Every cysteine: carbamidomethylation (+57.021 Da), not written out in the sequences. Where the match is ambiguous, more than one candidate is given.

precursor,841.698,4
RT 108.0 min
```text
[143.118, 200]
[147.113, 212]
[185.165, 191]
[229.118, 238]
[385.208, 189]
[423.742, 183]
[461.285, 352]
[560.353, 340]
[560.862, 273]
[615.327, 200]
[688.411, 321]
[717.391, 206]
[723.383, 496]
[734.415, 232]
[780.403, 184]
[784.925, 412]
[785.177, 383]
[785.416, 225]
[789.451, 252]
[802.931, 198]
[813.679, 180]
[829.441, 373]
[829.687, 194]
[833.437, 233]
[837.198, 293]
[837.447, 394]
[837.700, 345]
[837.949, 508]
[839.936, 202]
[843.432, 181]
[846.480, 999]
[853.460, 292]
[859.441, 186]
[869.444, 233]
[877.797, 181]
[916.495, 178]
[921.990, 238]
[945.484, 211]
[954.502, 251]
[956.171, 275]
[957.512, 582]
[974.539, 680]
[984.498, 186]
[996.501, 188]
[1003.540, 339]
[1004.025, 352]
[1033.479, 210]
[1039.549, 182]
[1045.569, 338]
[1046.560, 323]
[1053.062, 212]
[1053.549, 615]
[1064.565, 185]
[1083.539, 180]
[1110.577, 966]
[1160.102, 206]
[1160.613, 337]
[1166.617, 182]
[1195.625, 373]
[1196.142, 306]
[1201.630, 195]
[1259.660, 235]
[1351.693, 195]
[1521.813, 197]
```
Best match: IDLGVHVDGFIANVAHTFVVDVAQGTQVTGRK (very high, 99%)
Modified residues: none
Elemental formula: C150H239N43O45
Explained intensity: 63%
Protein match: Proliferation-associated protein 2G4 (PA2G4, Q9UQ80)
Protein positions: 108-139
Organism: Homo sapiens
Observed mass: 3362.763 Da
Stretches of unproven order: I1-D2, L3-V5, H6-V7, D8-F10, A12-N13, F18-V19, T29-R31
Annotated peaks: [(147.113, "y1"), (229.118, "b2"), (385.208, "int. DLGV"), (423.742, "y8++"), (461.285, "y4"), (560.353, "y5"), (688.411, "y6"), (734.415, "b7"), (789.451, "y7"), (802.931, "y15++"), (829.441, "y8-NH3"), (837.198, "precursor-H2O++++"), (837.447, "precursor-NH3++++"), (837.700, "precursor-NH3++++ isotope"), (837.949, "precursor-NH3++++ 2nd isotope"), (846.480, "y8"), (853.460, "y16++"), (921.990, "y17++"), (945.484, "b18-NH3++"), (956.171, "y27+++"), (957.512, "y18++"), (974.539, "y9"), (1003.540, "b19++"), (1045.569, "y10"), (1053.062, "b20++"), (1053.549, "b10"), (1110.577, "b21++"), (1160.102, "b22++"), (1160.613, "b22++ isotope"), (1166.617, "b11"), (1195.625, "b23++"), (1259.660, "y12"), (1351.693, "b13"), (1521.813, "b15")]

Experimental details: The origin of the sample is Homo sapiens. Digest: trypsin. Frag. method: HCD.